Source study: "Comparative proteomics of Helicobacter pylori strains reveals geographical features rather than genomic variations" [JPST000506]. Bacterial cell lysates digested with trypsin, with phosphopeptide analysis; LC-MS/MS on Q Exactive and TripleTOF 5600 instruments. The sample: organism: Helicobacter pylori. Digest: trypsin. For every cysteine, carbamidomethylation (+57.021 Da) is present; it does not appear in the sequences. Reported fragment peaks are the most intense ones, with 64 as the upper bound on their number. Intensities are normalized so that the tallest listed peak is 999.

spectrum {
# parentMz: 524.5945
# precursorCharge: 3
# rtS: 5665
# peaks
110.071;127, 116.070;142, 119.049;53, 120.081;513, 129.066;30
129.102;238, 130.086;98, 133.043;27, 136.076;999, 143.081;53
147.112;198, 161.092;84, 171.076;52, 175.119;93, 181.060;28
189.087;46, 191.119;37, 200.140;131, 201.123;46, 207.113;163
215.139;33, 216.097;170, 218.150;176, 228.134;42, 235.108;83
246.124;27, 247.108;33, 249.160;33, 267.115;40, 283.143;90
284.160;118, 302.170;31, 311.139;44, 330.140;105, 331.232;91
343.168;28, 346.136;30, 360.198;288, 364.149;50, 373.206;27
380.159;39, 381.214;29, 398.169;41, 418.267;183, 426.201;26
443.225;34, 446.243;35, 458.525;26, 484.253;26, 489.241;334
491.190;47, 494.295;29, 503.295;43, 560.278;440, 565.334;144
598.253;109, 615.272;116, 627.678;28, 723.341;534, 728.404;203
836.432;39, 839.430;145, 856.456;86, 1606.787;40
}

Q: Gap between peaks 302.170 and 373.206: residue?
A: It works out to 71.036, which fits alanine (A) (residue mass 71.037).

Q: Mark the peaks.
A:
mz,ion
120.08,imm F
136.08,imm Y
161.09,a2
171.08,b2-H2O
175.12,y1
189.09,b2
207.11,int(YA-CO)
215.14,int(TL)
235.11,int(YA)
284.16,b3-H2O
302.17,b3
343.17,y3-NH3
360.20,y3
364.15,int(FDT)
373.21,b4
489.24,y4
560.28,y5
723.34,y6
836.43,y7

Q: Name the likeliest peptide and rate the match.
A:
1. STLAFDTLYAEGQR - 0.99
Likely also present: SQNIDGVQYFSLAK/3 at m/z 523.94, with y1 147.11, b2 216.10, y2 218.15, b3 330.14, y3 331.23, y4 418.27, b4 443.23, y5 565.33, b6 615.27, y7 856.46